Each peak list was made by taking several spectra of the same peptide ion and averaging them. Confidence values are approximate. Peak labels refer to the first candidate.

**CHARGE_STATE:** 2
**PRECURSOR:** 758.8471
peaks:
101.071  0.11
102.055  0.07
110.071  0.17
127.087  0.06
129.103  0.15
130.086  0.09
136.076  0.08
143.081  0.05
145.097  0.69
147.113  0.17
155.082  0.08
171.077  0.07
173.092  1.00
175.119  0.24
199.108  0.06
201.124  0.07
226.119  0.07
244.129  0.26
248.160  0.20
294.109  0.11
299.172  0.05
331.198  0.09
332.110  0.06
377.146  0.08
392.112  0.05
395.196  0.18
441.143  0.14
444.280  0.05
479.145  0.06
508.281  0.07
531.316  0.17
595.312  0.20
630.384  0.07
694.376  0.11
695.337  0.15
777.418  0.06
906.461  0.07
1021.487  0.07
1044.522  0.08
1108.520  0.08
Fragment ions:
b2 173.092
a2 145.097
b3 244.129
y2 248.160
y5 595.312
y3 395.196
y5-CH4SO 531.316
y1 147.113
y1-H2O 129.103
y6 694.376
y3-CH4SO 331.198
y1-NH3 130.086
y10-CH4SO 1108.520
b2-H2O 155.082
b3-H2O 226.119
y4 508.281
y6-CH4SO 630.384
y9-CH4SO 1021.487
y8-CH4SO 906.461
internal SL 201.124
imm. E 102.055
internal SDE 332.110
y7-CH4SO 777.418
internal SDEM(+15.99) 479.145
y4-CH4SO 444.280
internal AA 143.081
internal DEM(+15.99) 392.112
Rank 1: TAATSDEM(+15.99)VSLM(+15.99)TK (99%)
Monoisotopic mass: 1515.6797 Da
Protein match: Bifunctional polyhydroxybutyrate synthase / ABC transporter periplasmic binding protein (ydcS, P76108)
Residues the ladder does not order: T1-A2, T4-M8

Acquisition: Source species: Escherichia coli. Fragmentation used: HCD.